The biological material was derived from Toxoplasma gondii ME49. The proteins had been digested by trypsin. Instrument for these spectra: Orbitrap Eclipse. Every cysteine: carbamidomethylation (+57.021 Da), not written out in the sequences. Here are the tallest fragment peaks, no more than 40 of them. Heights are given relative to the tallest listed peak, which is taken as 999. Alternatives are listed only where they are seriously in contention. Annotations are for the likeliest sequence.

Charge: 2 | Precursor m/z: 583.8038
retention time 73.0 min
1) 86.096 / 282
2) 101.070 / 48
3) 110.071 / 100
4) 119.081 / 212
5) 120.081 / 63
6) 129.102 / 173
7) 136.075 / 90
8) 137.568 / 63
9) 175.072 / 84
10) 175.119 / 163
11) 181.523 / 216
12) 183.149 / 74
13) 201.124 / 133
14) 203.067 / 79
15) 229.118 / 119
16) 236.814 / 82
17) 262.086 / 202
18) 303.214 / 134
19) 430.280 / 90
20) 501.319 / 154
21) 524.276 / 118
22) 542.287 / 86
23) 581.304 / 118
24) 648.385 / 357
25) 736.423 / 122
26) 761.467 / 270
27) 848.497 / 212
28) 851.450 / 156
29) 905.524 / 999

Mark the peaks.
{"175.119": "y1", "430.280": "y4", "501.319": "y5", "648.385": "y6", "761.467": "y7", "848.497": "y8", "905.524": "y9", "262.086": "b2", "524.276": "y10-H2O++", "201.124": "int. SL", "86.096": "L/I immonium", "120.081": "F immonium"}

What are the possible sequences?
TCGSLFAALAR [firm, 99%]

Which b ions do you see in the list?
b2.

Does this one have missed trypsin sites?
No missed cleavages.

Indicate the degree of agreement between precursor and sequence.
The computed m/z is 583.8030; the error is therefore +1.4 ppm.

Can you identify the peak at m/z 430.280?
The peak at m/z 430.280 is assigned to y4, which represents the last 4 residues (ALAR), charge 1+.